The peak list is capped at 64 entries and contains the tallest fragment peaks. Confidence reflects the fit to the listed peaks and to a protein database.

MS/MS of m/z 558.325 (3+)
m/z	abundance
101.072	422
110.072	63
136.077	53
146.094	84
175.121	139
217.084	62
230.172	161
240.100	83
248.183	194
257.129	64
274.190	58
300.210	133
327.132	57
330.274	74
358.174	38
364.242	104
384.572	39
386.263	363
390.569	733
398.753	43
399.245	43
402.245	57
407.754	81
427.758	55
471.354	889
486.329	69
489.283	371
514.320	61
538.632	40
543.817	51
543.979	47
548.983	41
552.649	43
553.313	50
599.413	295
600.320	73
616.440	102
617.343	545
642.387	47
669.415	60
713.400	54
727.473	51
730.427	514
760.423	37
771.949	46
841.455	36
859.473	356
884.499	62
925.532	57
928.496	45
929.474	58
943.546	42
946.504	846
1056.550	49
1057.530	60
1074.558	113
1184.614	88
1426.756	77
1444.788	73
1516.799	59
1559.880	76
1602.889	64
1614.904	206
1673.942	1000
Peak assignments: 175.12 is y1 +R | 274.19 is y2 +V | 402.25 is y3 +Q | 489.28 is y4 +S | 617.34 is y5 +Q | 730.43 is y6 +L | 859.47 is y7 +E | 946.50 is y8 +S | 1074.56 is y9 +Q | 1559.88 is y11 +K(tmt)Q | 471.35 is b2 +LK(tmt) | 599.41 is b3 +Q | 300.21 is b3^2+ | 727.47 is b4 +Q | 364.24 is b4^2+ | 407.75 is b5^2+ +S | 943.55 is b6 +E | 600.32 is y5-NH3 | 713.40 is y6-NH3 | 841.46 is y7-H2O | 928.50 is y8-H2O | 929.47 is y8-NH3 | 1056.55 is y9-H2O | 1057.53 is y9-NH3 | 1184.61 is y10-H2O | 398.75 is b5-H2O^2+ | 399.25 is b5-NH3^2+ | 925.53 is b6-H2O | 552.65 is p-NH3^3+ | 217.08 is SE internal | 257.13 is QQ internal | 486.33 is K(tmt)Q internal | 101.07 is imm(Q) | 230.17 is whole tag
Match: LK(tmt)QQSELQSQVR (confidence 99%)
PTMs: a TMT 6/10/11-plex tag on K2
Molecular formula: C68[13C]4H126N21[15N]O23
Calculated mass: 1671.9471 Da
Bonds covered: 11 of 11
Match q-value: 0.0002
Protein: LIM and SH3 domain protein 1 (Lasp1, Q61792)
Order not shown by the fragments: none

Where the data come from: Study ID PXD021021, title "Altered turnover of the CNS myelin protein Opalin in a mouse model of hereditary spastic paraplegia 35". The sample was taken from Mus musculus. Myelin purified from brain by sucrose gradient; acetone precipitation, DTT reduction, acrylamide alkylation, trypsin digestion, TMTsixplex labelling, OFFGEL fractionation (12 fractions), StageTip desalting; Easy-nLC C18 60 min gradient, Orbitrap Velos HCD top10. Sample details: material: brain myelin; mixed conditions: wild type and FA2H knockout at 6, 13 and 17 months. Proteins were proteolysed with trypsin. Instrument used: LTQ Orbitrap Velos. These are deconvoluted peaks, so an ion of higher charge, the precursor included, can appear at its 1+ m/z.